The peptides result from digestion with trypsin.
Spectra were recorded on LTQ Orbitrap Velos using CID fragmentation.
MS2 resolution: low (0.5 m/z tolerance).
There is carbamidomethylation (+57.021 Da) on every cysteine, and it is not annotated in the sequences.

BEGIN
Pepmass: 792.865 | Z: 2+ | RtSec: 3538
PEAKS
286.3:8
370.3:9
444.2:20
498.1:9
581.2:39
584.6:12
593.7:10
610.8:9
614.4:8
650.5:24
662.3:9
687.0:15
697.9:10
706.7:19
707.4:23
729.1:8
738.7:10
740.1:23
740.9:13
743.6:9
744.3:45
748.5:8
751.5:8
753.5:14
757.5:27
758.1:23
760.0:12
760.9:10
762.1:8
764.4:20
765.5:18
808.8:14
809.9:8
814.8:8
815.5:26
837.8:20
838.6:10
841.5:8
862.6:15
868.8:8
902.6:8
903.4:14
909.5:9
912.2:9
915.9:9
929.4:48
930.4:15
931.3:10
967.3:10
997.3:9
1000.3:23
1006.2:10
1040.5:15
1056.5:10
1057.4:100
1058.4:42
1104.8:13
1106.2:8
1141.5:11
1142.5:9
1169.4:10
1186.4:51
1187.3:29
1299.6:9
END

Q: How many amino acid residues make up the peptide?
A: Peptide length = 14 residues.

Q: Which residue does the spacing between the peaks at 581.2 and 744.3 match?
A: Peak-to-peak difference 163.1; matches tyrosine (Y), residue mass 163.1.

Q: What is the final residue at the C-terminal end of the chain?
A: That is lysine (K).

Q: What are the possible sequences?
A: GDLLEGANAYHCEK[Label:13C(6)15N(2)]
Probability: 99%
Alternative assignments: -

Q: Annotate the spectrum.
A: 444.2 is y3 | 581.2 is y4 | 593.7 is y10^2 | 744.3 is y5 | 764.4 is y13^2 | 815.5 is y6 | 841.5 is b9 | 929.4 is y7 | 930.4 is y7 iso1 | 1000.3 is y8 | 1057.4 is y9 | 1058.4 is y9 iso1 | 1141.5 is b11 | 1142.5 is b11 iso1 | 1169.4 is y10-NH3 | 1186.4 is y10 | 1187.3 is y10 iso1 | 1299.6 is y11

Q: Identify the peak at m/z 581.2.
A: The ion observed at m/z 581.2 is y4. It represents the last 4 residues (HCEK), charge 1+.

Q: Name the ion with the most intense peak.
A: m/z 1057.4, ion y9, the last 9 residues (GANAYHCEK), charge 1+.

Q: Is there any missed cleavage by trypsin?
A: There are none.